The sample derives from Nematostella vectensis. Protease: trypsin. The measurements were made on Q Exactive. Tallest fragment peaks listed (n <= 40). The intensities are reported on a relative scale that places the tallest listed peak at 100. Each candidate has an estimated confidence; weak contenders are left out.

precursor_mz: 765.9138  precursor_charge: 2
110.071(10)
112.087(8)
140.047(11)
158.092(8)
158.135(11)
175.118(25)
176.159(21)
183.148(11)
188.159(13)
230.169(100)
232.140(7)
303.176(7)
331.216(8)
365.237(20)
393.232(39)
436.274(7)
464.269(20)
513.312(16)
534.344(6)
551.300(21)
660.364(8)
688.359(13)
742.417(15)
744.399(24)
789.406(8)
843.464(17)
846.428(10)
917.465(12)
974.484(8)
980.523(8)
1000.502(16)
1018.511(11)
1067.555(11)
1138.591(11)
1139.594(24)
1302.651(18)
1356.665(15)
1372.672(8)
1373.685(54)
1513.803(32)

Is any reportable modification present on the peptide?
Modified: yes (a TMT 6/10/11-plex tag on the N-terminus).

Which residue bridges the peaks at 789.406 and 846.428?
A gap of 57.022 fits glycine (G), residue mass 57.021.

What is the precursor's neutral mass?
1529.813 Da, from (m/z − 1.00728) × 2.

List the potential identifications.
(tmt)-YASHTGATPIAGR [very high, 99%]

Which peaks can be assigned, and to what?
y1 at 175.12, y2 at 232.14, y3 at 303.18, y5 at 513.31, y8 at 742.42, y9 at 843.46, y10 at 980.52, y11 at 1067.56, y12 at 1138.59, b1 at 393.23, b2 at 464.27, b3 at 551.30, b4 at 688.36, b5 at 789.41, b6 at 846.43, b7 at 917.47, b8 at 1018.51, y1-17 at 158.09, b8-18 at 1000.50, a1 at 365.24, a2 at 436.27, a4 at 660.36, imm. H at 110.07, imm. R-17 at 112.09, tag ion at 230.17